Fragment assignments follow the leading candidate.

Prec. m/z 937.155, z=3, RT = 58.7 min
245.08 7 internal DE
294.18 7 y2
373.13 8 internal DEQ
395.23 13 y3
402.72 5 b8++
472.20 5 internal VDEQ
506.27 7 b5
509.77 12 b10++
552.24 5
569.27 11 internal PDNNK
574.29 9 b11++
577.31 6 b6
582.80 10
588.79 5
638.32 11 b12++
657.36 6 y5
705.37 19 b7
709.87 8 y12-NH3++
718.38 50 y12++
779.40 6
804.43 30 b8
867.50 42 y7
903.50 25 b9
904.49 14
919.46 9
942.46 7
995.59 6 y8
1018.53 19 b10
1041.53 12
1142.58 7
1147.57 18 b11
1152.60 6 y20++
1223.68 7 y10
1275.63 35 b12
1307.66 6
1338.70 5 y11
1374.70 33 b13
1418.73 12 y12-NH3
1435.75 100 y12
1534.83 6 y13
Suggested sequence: VPTHAAQVVDEQVPDNNKPIYVTFK
Estimated confidence: confident
Modifications: none
Chemical formula: C127H197N33O39
Theoretical neutral mass: 2808.4446 Da
Bonds covered: 16 of 24
Protein match: Peptidase, M16 family (PBR_1208, D8DZ96)
Precursor neutral mass: 2808.443 Da

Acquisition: Material from Segatella baroniae B14 was analysed. The sample: strain: B14; material: cells; medium: M2-B. Protease: trypsin. MS/MS on Q Exactive HF, fragmentation by HCD.